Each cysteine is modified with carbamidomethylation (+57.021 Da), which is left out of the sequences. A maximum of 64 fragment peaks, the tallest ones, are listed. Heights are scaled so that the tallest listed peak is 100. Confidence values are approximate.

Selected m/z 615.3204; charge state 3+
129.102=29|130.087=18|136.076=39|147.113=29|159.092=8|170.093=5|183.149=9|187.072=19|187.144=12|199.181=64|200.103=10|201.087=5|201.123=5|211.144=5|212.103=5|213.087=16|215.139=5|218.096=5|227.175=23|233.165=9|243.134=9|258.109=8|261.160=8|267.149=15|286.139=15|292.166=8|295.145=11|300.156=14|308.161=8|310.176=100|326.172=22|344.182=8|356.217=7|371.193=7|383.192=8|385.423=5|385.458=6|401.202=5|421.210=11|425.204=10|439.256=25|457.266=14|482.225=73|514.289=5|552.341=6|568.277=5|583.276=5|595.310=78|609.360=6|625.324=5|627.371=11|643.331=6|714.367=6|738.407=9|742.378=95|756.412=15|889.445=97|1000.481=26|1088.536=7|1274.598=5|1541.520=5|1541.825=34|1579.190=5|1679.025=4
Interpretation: IIETLGEAQFFLGDYK - 0.99
PTMs: none
Calculated mass: 1842.9404 Da
Error: -0.5 ppm
Matched intensity: 85%
Bond coverage: 13 of 15
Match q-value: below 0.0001
Order taken from the database: A8-Q9
Fragment ions:
129.102=29 = y1-H2O|130.087=18 = y1-NH3|136.076=39 = Y immonium|147.113=29 = y1|159.092=8 = ?|170.093=5 = ?|183.149=9 = ?|187.072=19 = int. GE|187.144=12 = int. TL-CO|199.181=64 = a2|200.103=10 = int. AQ|201.087=5 = int. EA|201.123=5 = ?|211.144=5 = ?|212.103=5 = ?|213.087=16 = ?|215.139=5 = int. TL|218.096=5 = ?|227.175=23 = b2|233.165=9 = int. FL-CO|243.134=9 = int. IE|258.109=8 = int. GEA|261.160=8 = int. FL|267.149=15 = int. FF-CO|286.139=15 = int. LGD|292.166=8 = y2-H2O|295.145=11 = int. FF|300.156=14 = int. LGE|308.161=8 = ?|310.176=100 = y2|326.172=22 = int. IET-H2O|344.182=8 = int. IET|356.217=7 = b3|371.193=7 = int. LGEA|383.192=8 = ?|385.423=5 = ?|385.458=6 = ?|401.202=5 = int. ETLG|421.210=11 = ?|425.204=10 = y3|439.256=25 = b4-H2O|457.266=14 = b4|482.225=73 = y4|514.289=5 = ?|552.341=6 = b5-H2O|568.277=5 = ?|583.276=5 = ?|595.310=78 = y5|609.360=6 = b6-H2O|625.324=5 = ?|627.371=11 = b6|643.331=6 = ?|714.367=6 = ?|738.407=9 = b7-H2O|742.378=95 = y6|756.412=15 = b7|889.445=97 = y7|1000.481=26 = y8-NH3|1088.536=7 = y9|1274.598=5 = y11|1541.520=5 = ?|1541.825=34 = ?|1579.190=5 = ?|1679.025=4 = ?

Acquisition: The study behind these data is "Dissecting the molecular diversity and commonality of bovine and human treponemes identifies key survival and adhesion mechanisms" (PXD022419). Sample conditions: organism: Treponema phagedenis; material: cell pellet. Digest: trypsin. Source instrument: Q Exactive.